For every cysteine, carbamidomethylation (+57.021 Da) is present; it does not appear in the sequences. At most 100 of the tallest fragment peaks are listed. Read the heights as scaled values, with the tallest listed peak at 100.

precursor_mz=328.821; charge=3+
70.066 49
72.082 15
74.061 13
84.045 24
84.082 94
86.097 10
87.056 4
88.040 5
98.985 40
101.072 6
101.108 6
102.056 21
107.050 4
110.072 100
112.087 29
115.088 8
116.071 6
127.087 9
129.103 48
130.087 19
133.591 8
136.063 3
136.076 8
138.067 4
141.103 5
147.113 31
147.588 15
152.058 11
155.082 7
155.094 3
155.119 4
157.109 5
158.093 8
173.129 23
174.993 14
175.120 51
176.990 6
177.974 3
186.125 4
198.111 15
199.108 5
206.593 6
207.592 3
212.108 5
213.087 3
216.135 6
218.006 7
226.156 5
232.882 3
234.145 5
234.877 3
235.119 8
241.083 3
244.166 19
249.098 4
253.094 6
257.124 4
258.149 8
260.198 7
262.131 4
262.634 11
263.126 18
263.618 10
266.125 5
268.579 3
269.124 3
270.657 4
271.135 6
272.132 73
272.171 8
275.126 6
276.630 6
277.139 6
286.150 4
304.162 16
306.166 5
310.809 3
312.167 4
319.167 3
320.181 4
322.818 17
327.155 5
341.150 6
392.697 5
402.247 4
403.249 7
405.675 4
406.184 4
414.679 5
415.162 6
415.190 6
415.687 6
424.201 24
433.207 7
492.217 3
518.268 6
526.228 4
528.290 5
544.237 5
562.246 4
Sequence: REHEEER
Posterior probability: 0.70
Lower-ranked matches: HREEEER [0.15]
Observed mass: 983.441 Da
Assigned peaks under the best match: 84.045 -> E-H2O immonium, 102.056 -> E immonium, 110.072 -> H immonium, 112.087 -> R-NH3 immonium, 157.109 -> y1-H2O, 158.093 -> y1-NH3, 175.120 -> y1, 212.108 -> b3^2+, 269.124 -> b2-NH3, 276.630 -> b4^2+, 286.150 -> b2, 304.162 -> y2, 322.818 -> p-H2O^3+, 341.150 -> b5^2+, 405.675 -> b6^2+, 406.184 -> b3-NH3, 414.679 -> y6^2+, 415.190 -> y3-H2O, 433.207 -> y3, 544.237 -> y4-H2O, 562.246 -> y4

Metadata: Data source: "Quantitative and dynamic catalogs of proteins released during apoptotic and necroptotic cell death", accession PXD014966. The sample comes from Homo sapiens. The enzyme used for digestion was trypsin. Fragmentation used: HCD.